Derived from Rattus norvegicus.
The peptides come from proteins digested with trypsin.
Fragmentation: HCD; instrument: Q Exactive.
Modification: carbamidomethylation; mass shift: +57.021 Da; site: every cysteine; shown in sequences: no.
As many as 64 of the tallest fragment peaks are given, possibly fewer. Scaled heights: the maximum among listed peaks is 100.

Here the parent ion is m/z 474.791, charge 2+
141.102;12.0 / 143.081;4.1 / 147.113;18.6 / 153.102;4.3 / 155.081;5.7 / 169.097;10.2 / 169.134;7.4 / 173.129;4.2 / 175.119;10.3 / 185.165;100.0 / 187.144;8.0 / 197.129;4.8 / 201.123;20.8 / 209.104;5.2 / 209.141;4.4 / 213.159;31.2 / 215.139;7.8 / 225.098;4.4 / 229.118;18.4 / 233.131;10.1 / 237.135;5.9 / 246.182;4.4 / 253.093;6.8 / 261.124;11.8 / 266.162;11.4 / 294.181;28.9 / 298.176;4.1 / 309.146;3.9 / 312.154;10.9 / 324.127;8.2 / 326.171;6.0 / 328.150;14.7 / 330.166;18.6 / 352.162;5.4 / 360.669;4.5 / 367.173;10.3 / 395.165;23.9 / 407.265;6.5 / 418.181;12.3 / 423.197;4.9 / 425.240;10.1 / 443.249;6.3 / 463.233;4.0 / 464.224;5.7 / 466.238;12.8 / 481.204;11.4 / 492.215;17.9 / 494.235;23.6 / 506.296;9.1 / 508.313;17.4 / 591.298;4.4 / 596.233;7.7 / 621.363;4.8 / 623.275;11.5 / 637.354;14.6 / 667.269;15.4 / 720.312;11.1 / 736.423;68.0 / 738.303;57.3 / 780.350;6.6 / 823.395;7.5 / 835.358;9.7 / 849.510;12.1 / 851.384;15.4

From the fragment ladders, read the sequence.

In neutral form, the 2+ precursor at m/z 474.791 has a mass of 947.567 Da.

Here is the y series, read from the C-terminus and starting from water plus a proton (19.018):
y1 147.113: +128.095 = K
y2 294.181: +147.068 = F
y3 407.265: +113.084 = L/I
y4 508.313: +101.048 = T
y5 637.354: +129.041 = E
y6 736.423: +99.069 = V
y7 849.510: +113.087 = L/I
Beyond the last y ion, up to the whole peptide (MH+): 99.06 = V

Spectrum assigned to VIVETLFK (calc. 947.569 Da). Note that the steps do not separate L from I.

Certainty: firm
Peak labels: 147.11 is y1, 185.17 is a2, 213.16 is b2, 294.18 is y2, 312.15 is int VET-H2O, 330.17 is int VET, 407.27 is y3, 443.25 is int IVET, 508.31 is y4, 637.35 is y5, 736.42 is y6, 849.51 is y7